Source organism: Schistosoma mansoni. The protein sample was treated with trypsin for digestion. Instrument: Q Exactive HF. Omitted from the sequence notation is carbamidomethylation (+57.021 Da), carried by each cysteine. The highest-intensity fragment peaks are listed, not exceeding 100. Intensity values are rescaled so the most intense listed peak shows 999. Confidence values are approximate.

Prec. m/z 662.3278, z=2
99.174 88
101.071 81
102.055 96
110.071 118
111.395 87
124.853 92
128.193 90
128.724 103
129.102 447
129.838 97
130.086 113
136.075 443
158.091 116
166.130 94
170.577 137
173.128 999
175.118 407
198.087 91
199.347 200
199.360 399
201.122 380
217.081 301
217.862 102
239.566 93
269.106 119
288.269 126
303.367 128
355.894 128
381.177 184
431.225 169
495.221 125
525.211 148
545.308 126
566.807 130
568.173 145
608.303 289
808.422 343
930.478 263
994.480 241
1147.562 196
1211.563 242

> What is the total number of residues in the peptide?
The peptide is 12 residues long.

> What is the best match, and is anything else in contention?
  ISEGESLLNM(ox)SK	99%

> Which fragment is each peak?
imm E = 102.055, y1-H2O = 129.102, y1-NH3 = 130.086, a2 = 173.128, b2 = 201.122, y3 = 381.177, y4-CH4SO = 431.225, y4 = 495.221, y5 = 608.303, y7 = 808.422, y9-CH4SO = 930.478, y9 = 994.480

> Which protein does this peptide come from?
Pyridoxal kinase (PK, G4LYD4), residues 302 to 313; it is shared, with other genes numbering 2.

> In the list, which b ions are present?
b2.

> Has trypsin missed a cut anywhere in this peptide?
There are none.